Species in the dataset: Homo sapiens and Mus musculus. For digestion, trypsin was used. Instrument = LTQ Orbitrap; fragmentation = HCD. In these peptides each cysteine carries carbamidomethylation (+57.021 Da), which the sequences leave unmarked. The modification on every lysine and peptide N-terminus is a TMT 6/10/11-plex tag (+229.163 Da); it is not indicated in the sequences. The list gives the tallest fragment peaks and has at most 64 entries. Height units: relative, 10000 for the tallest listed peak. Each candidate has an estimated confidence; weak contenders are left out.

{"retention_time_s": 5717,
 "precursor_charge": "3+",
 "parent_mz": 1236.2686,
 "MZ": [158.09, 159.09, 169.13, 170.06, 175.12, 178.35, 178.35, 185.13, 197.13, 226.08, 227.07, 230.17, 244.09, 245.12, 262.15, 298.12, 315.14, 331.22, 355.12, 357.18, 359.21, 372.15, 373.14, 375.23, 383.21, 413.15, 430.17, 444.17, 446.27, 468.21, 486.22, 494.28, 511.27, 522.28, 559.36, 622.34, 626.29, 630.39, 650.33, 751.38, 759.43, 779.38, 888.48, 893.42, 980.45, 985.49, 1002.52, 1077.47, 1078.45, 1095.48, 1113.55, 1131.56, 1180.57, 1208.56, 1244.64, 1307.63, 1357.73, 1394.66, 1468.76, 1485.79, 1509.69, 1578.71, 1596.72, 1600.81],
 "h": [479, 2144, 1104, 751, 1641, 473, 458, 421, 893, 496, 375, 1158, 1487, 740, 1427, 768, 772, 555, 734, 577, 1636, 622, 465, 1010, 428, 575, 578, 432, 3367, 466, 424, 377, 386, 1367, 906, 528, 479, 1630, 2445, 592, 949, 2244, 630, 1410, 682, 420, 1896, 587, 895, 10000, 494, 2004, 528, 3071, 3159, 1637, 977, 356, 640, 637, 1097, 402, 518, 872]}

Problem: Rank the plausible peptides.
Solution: EYQENSDIVSDSPVWQDQILENEEAIALSR (confident, 99%)

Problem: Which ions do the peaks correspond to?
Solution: 1095.48 -> b(7) | 446.27 -> y(4) | 1244.64 -> y(11) | 1208.56 -> b(8) | 650.33 -> b(3) | 779.38 -> b(4) | 159.09 -> immonium W | 1131.56 -> y(10) | 1002.52 -> y(9) | 175.12 -> y(1) | 1307.63 -> b(9) | 359.21 -> b(1) | 630.39 -> y(6) | 244.09 -> int. EN | 262.15 -> y(2) | 893.42 -> b(5) | 522.28 -> b(2) | 230.17 -> intact tag | 169.13 -> int. PV-CO | 1509.69 -> b(11) | 375.23 -> y(3) | 1357.73 -> y(12) | 759.43 -> y(7) | 559.36 -> y(5) | 1078.45 -> b(7)-NH3 | 197.13 -> int. PV | 1600.81 -> y(14) | 315.14 -> int. WQ | 245.12 -> y(2)-NH3 | 355.12 -> int. ENE-H2O | 980.45 -> b(6) | 1468.76 -> y(13)-NH3 | 1485.79 -> y(13) | 888.48 -> y(8) | 372.15 -> int. QEN | 751.38 -> a(4) | 1077.47 -> b(7)-H2O | 430.17 -> int. WQD | 357.18 -> int. DQI | 331.22 -> a(1) | 1180.57 -> a(8) | 622.34 -> a(3) | 1596.72 -> b(12) | 226.08 -> int. EN-H2O | 1113.55 -> y(10)-H2O | 626.29 -> int. PVWQD | 158.09 -> y(1)-NH3 | 373.14 -> int. ENE | 444.17 -> int. NEEA | 383.21 -> int. PVW | 486.22 -> int. LENE | 185.13 -> int. AI | 985.49 -> y(9)-NH3 | 1578.71 -> b(12)-H2O | 511.27 -> int. PVWQ | 494.28 -> a(2) | 1394.66 -> b(10)

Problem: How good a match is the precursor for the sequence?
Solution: Using the theoretical m/z of 1236.2689, one obtains an error of -0.2 ppm.

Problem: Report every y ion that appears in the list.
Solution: y1, y2, y3, y4, y5, y6, y7, y8, y9, y10, y11, y12, y13 and y14.

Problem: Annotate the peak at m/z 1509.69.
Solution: At m/z 1509.69: b(11), corresponding to the first 11 residues (EYQENSDIVSD), charge 1+.